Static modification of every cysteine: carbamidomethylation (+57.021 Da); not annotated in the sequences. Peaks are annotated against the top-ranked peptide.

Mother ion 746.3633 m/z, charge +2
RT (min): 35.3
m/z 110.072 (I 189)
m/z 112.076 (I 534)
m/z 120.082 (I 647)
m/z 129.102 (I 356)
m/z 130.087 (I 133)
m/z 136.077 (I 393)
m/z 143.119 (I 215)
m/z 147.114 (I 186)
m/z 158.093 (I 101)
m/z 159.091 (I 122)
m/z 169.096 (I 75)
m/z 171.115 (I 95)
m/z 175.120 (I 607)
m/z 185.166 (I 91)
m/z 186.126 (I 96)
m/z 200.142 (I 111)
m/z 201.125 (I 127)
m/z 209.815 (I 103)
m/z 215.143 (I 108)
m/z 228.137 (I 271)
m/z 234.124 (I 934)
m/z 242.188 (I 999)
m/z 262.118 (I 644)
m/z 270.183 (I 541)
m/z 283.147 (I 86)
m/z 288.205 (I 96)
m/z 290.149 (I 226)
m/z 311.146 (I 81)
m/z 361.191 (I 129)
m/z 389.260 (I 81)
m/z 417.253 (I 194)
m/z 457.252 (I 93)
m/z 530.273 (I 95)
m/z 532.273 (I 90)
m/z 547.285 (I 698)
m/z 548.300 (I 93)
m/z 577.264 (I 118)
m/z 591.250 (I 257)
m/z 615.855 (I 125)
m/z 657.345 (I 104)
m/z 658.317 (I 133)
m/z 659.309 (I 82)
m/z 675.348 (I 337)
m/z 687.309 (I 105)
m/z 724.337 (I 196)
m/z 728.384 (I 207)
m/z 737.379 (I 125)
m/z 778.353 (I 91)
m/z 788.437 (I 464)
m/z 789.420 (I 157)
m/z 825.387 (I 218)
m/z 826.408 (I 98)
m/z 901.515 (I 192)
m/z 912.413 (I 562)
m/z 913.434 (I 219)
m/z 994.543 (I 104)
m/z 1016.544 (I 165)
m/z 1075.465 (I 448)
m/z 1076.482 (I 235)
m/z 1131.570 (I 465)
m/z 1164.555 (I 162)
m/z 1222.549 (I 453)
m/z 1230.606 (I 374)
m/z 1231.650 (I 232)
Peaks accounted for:
* 175.120 = y1 +R
* 290.149 = y2 +D
* 577.264 = y5 +ATD
* 724.337 = y6 +F
* 825.387 = y7 +T
* 912.413 = y8 +S
* 1075.465 = y9 +Y
* 1222.549 = y10 +F
* 270.183 = b2 +K[Formyl]L
* 417.253 = b3 +F
* 659.309 = b11²⁺
* 158.093 = y1-NH3
* 129.102 = a1
* 242.188 = a2
* 389.260 = a3
* 120.082 = F immonium
* 136.077 = Y immonium
Top candidate: K[Formyl]LFYSTFATDDR (confidence 0.50)
Neutral mass: 1490.712 Da

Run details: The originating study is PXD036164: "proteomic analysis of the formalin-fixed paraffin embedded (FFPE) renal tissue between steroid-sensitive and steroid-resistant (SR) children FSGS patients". Sample origin: Homo sapiens. Experimental condition: material: kidney biopsy, formalin-fixed paraffin-embedded; clinical group: focal segmental glomerulosclerosis (children). Peptides were generated by digestion with trypsin. Acquired on Q Exactive HF with HCD.